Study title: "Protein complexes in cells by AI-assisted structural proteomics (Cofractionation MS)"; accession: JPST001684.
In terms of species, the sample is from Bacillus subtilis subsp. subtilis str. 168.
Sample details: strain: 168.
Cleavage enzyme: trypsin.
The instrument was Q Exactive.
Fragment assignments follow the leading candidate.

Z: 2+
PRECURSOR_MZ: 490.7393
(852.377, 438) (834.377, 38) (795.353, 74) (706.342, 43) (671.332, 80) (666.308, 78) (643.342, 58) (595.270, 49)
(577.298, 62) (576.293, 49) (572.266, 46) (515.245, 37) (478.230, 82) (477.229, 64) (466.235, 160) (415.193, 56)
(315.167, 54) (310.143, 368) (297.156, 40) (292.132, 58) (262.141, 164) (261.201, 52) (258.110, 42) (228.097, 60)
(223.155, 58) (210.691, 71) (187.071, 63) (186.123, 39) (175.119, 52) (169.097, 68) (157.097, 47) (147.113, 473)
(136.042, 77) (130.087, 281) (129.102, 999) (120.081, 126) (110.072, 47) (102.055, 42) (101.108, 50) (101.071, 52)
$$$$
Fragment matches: 101.108 is a1, 102.055 is imm(E), 129.102 is y1-H2O, 130.087 is y1-NH3, 147.113 is y1, 157.097 is int(GV), 169.097 is b2-NH3, 186.123 is b2, 187.071 is int(GE), 258.110 is int(GEA), 292.132 is y2-H2O, 297.156 is b3-H2O, 310.143 is y2, 315.167 is b3, 466.235 is y4, 515.245 is b5, 572.266 is b6, 595.270 is y5, 643.342 is a7, 666.308 is y6, 671.332 is b7, 795.353 is y7, 834.377 is b8, 852.377 is y8
Sequences that fit:
  KGEAEGVM(diox)K: 90%
Formula: C39H69N11O16S; Share of listed intensity explained: 77%; Bond coverage: 8 of 8; From protein: GMP synthase [glutamine-hydrolyzing] (guaA, P29727); Location: 258-266; Order not shown by the fragments: none